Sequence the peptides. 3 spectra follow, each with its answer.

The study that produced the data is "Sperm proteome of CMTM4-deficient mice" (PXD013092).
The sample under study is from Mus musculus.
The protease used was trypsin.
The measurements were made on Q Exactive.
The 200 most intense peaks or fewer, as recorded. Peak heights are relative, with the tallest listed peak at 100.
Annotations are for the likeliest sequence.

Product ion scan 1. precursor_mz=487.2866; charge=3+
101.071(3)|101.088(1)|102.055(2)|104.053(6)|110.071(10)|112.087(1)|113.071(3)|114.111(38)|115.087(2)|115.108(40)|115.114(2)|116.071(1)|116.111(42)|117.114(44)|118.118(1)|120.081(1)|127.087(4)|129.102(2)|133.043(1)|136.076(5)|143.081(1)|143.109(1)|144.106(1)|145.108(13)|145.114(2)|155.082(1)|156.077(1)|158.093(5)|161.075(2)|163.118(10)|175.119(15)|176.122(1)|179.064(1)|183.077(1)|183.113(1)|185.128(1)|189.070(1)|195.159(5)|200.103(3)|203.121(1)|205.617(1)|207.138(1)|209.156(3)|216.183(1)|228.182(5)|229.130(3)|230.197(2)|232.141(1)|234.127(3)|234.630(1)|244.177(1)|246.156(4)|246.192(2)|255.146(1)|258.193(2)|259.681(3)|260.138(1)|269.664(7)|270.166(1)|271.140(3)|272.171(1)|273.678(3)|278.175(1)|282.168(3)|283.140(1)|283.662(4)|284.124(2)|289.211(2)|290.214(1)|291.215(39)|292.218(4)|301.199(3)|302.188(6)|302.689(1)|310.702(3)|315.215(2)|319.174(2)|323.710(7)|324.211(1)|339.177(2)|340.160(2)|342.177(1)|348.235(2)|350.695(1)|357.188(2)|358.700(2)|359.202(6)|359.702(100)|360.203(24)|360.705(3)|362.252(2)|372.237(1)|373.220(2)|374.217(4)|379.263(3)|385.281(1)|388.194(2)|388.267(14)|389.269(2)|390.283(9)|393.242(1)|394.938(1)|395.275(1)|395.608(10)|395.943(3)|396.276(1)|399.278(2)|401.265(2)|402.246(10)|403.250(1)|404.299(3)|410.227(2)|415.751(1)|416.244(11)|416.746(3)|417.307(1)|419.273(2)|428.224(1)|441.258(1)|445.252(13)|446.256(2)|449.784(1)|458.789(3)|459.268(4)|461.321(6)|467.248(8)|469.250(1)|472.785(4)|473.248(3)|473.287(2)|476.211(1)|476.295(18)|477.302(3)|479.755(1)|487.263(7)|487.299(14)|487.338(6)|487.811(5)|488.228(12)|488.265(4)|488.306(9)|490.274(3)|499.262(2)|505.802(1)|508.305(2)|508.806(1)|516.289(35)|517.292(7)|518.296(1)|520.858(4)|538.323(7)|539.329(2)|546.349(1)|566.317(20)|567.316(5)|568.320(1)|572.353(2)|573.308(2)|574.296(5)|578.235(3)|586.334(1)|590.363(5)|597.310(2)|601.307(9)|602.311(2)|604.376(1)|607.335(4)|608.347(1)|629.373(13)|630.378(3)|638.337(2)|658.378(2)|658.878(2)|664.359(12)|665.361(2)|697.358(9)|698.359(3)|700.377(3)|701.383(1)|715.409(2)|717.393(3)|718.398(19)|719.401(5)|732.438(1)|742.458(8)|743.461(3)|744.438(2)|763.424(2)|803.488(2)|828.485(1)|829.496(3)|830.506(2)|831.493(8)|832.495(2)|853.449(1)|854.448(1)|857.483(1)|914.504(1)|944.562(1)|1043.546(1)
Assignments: y1 +R 175.119 | y2 +A 246.156 | y3 +Q 374.217 | y4 +A 445.252 | y5 +A 516.289 | y6 +L 629.373 | y7 +L 742.458 | y8 +D 857.483 | y9 +G 914.504 | y10 +E 1043.546 | b1 +[iTRAQ4plex]-K[iTRAQ4plex] 417.307 | b1 2+ 209.156 | b2 +E 546.349 | b2 2+ 273.678 | b3 2+ +G 302.188 | b4 +D 718.398 | b4 2+ 359.702 | b5 2+ +L 416.244 | b6 +L 944.562 | b6 2+ 472.785 | b7 2+ +A 508.305 | y1-NH3 158.093 | y2-NH3 229.130 | y3-NH3 357.188 | y4-NH3 428.224 | y5-NH3 499.262 | b4-H2O 2+ 350.695 | int AA-CO 115.087 | int AA 143.081 | int LA 185.128 | int AQ 200.103 | int AAQ 271.140 | int AAQA 342.177 | immonium Q 101.071 | immonium E 102.055 | immonium R-NH3 112.087 | intact tag 145.108 | reporter ion 114.111 | reporter ion 115.108 | reporter ion 115.114 | reporter ion 116.111 | reporter ion 117.114 | reporter ion isotope 118.118 | y1 isotope 176.122 | b3 2+ isotope 302.689 | b4 2+ isotope 360.203 | b4 2+ 2nd isotope 360.705 | b5 2+ isotope 416.746 | y4 isotope 446.256 | b6 2+ isotope 473.287 | b7 2+ isotope 508.806 | y5 isotope 517.292 | y5 2nd isotope 518.296 | y6 isotope 630.378 | b4 isotope 719.401 | y7 isotope 743.461
Likeliest peptide: [iTRAQ4plex]-K[iTRAQ4plex]EGDLLAAQAR
Confidence in the match: very high
Elemental formula: C57[13C]6H110N18[15N]2O19; Mass error: -1.3 ppm; Matched intensity: 50%; Bond coverage: 10 of 10; Protein match: Prelamin-A/C (Lmna, P48678)

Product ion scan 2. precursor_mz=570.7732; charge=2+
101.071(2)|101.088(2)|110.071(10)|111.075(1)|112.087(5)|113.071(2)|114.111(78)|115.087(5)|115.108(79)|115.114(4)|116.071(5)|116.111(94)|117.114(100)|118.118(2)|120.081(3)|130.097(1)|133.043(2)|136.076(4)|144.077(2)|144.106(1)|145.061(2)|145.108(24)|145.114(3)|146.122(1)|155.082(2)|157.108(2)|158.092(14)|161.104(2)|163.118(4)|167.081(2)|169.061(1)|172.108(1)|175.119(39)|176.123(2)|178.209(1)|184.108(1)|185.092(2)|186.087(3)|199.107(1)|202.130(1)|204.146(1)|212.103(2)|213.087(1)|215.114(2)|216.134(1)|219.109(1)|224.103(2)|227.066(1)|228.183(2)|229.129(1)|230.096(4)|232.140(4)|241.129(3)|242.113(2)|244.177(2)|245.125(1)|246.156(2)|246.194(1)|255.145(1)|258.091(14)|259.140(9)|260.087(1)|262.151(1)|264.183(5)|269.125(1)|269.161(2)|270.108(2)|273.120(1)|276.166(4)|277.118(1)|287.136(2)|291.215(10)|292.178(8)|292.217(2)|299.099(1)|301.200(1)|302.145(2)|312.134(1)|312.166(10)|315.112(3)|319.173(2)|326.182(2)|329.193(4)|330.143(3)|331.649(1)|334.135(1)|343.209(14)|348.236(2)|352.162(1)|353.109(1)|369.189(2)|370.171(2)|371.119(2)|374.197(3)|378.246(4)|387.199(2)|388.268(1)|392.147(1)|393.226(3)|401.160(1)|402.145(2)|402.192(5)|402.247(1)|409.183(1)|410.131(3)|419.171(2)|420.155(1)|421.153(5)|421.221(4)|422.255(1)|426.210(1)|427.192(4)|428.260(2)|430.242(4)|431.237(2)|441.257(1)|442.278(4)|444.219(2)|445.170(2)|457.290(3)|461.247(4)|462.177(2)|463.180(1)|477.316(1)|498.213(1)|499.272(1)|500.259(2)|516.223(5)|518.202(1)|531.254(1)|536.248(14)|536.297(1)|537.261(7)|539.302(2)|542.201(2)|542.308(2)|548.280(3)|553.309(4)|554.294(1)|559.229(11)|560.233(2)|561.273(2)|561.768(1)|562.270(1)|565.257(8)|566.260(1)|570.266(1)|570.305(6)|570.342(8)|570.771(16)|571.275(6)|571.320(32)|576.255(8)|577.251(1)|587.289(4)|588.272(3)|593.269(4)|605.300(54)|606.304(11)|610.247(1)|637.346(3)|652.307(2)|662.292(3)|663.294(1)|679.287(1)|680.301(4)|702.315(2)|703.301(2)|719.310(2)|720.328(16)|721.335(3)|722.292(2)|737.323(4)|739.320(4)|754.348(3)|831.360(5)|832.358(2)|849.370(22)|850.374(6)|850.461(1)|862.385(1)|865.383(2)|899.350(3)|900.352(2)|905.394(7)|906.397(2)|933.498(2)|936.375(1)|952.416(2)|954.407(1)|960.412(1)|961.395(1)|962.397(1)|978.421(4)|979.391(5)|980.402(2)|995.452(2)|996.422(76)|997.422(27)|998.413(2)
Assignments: y1 +R 175.119 | y2 +T 276.166 | y4 +GQ 461.247 | y5 +S 548.280 | y6 +G 605.300 | y7 +D 720.328 | y8 +E 849.370 | b1 +[iTRAQ4plex]-F 292.178 | b2 +E 421.221 | b3 +D 536.248 | b4 +G 593.269 | b5 +S 680.301 | b6 +G 737.323 | b7 +Q 865.383 | y1-H2O 157.108 | y1-NH3 158.092 | y2-NH3 259.140 | y3-NH3 387.199 | y4-NH3 444.219 | y5-NH3 531.254 | y6-H2O 587.289 | y6-NH3 588.272 | y7-H2O 702.315 | y7-NH3 703.301 | y8-H2O 831.360 | b5-H2O 662.292 | b6-H2O 719.310 | a1 264.183 | a2 393.226 | a5 652.307 | prec 2+ 570.771 | int DGS 260.087 | int GQT-H2O 269.125 | int SGQ 273.120 | int GQT 287.136 | int GSGQ 330.143 | immonium Q 101.071 | immonium R-NH3 112.087 | immonium F 120.081 | intact tag 145.108 | reporter ion 114.111 | reporter ion 115.108 | reporter ion 115.114 | reporter ion 116.111 | reporter ion 117.114 | reporter ion isotope 118.118 | y1 isotope 176.123 | prec 2+ isotope 571.275 | y6 isotope 606.304 | b5-H2O isotope 663.294 | y7 isotope 721.335 | y8-H2O isotope 832.358 | y8 isotope 850.374
Likeliest peptide: [iTRAQ4plex]-FEDGSGQTR
Confidence in the match: very high
Elemental formula: C44[13C]3H73N14[15N]O18; Mass error: -0.9 ppm; Matched intensity: 58%; Bond coverage: 8 of 8; Protein match: Choline transporter-like protein 5 (Slc44a5, Q5RJI2)

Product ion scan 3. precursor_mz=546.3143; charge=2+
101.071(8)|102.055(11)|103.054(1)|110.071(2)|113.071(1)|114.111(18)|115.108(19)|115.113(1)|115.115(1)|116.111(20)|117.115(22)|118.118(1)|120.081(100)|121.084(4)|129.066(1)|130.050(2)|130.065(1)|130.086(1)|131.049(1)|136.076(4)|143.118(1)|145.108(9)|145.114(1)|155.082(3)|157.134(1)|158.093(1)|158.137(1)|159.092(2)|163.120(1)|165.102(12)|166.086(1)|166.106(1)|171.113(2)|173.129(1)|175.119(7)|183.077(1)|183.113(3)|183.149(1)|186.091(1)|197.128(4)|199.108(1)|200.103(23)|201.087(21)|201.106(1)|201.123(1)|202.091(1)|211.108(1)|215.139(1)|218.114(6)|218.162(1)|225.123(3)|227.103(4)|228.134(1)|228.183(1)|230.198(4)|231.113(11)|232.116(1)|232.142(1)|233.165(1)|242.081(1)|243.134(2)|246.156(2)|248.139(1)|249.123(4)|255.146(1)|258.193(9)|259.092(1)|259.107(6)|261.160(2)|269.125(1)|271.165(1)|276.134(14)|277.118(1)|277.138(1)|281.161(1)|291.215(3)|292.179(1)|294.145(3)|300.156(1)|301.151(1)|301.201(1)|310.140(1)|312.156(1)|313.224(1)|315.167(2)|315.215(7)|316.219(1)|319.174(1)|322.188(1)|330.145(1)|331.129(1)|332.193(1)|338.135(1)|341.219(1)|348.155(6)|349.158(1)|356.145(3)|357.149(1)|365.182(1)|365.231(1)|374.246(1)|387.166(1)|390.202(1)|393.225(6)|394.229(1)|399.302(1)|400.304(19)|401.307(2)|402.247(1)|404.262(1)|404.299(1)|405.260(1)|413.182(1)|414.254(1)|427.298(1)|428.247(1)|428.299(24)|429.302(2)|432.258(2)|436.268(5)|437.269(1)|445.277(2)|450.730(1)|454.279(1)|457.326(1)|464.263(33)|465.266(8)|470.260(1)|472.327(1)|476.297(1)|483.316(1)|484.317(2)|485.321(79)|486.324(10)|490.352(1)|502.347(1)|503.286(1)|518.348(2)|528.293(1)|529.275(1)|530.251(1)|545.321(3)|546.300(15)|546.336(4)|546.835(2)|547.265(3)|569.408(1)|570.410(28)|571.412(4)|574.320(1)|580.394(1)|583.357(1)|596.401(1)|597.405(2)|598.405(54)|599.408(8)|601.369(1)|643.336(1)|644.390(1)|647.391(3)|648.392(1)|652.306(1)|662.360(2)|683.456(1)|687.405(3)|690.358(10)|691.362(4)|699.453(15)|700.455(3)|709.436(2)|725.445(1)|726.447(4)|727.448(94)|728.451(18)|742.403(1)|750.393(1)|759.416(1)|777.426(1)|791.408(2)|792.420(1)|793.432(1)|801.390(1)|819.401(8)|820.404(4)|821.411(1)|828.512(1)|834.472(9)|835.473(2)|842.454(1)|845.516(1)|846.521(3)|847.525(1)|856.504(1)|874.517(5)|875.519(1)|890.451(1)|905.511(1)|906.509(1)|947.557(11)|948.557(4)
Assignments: y2 +QA 218.114 | y3 +F 365.182 | b1 +[iTRAQ4plex]-L 258.193 | b2 +G 315.215 | b3 +L 428.299 | b4 +G 485.321 | b5 +L 598.405 | b6 +E 727.448 | b7 +F 874.517 | y2-H2O 200.103 | y2-NH3 201.087 | y3-NH3 348.155 | b5-H2O 580.394 | b6-H2O 709.436 | b7-H2O 856.504 | a1 230.198 | a3 400.304 | a4 457.326 | a5 570.410 | a6 699.453 | a7 846.521 | int GL-CO 143.118 | int GL 171.113 | int LE-CO 215.139 | int LE-H2O 225.123 | int GLG 228.134 | int LE 243.134 | int FQ-CO 248.139 | int EF-CO 249.123 | int EF-H2O 259.107 | int FQ 276.134 | int EF 277.118 | int GLE 300.156 | int GLGL 341.219 | int LEF 390.202 | immonium Q 101.071 | immonium E 102.055 | immonium F 120.081 | intact tag 145.108 | reporter ion 114.111 | reporter ion 115.108 | reporter ion 115.113 | reporter ion 115.115 | reporter ion 116.111 | reporter ion 117.115 | reporter ion isotope 118.118 | immonium F isotope 121.084 | y2-H2O isotope 201.106 | y2-NH3 isotope 202.091 | int FQ isotope 277.138 | b2 isotope 316.219 | y3-NH3 isotope 349.158 | a3 isotope 401.307 | b3 isotope 429.302 | b4 isotope 486.324 | a5 isotope 571.412 | b5 isotope 599.408 | a6 isotope 700.455 | b6 isotope 728.451 | a7 isotope 847.525 | b7 isotope 875.519
Likeliest peptide: [iTRAQ4plex]-LGLGLEFQA
Confidence in the match: very high
Elemental formula: C48[13C]3H82N11[15N]O14; Mass error: -0.4 ppm; Matched intensity: 70%; Bond coverage: 7 of 8; Protein match: Non-selective voltage-gated ion channel VDAC1 (Vdac1, Q60932)